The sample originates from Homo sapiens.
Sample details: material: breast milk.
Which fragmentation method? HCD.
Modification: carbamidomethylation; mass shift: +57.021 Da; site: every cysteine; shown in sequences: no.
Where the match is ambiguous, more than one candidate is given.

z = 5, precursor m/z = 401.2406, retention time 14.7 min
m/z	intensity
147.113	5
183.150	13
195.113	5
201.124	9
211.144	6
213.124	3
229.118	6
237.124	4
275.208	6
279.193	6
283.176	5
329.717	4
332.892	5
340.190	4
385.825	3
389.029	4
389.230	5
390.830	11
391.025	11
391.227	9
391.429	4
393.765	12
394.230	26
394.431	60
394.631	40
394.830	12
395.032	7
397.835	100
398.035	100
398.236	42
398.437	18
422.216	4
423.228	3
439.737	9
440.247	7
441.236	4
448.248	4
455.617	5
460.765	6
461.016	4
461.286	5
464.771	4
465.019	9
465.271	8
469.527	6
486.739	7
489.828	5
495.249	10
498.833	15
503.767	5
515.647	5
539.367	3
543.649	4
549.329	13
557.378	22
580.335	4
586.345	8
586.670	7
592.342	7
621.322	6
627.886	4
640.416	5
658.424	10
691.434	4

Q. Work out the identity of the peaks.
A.
- y1, 147.113
- y2, 275.208
- y5, 557.378
- y5++, 279.193
- y6, 658.424
- y6++, 329.717
- y7++, 393.765
- y9++, 498.833
- y9+++, 332.892
- y12++, 691.434
- y12+++, 461.286
- y13+++, 515.647
- y14+++, 549.329
- y15+++, 592.342
- b5, 621.322
- b7++, 439.737
- b8++, 503.767
- y6-H2O, 640.416
- y9-H2O++, 489.828
- b2-NH3, 211.144
- b3-NH3, 340.190
- b4-H2O, 440.247
- b4-NH3, 441.236
- b8-NH3++, 495.249
- precursor-NH3^5, 397.835
- int(PGK), 283.176
- precursor-NH3^5 13C, 398.035
- precursor-NH3^5 13C2, 398.236
- precursor-NH3^5 13C3, 398.437

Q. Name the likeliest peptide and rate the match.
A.
1) KVETYKEQPLKTPGKKK [0.99]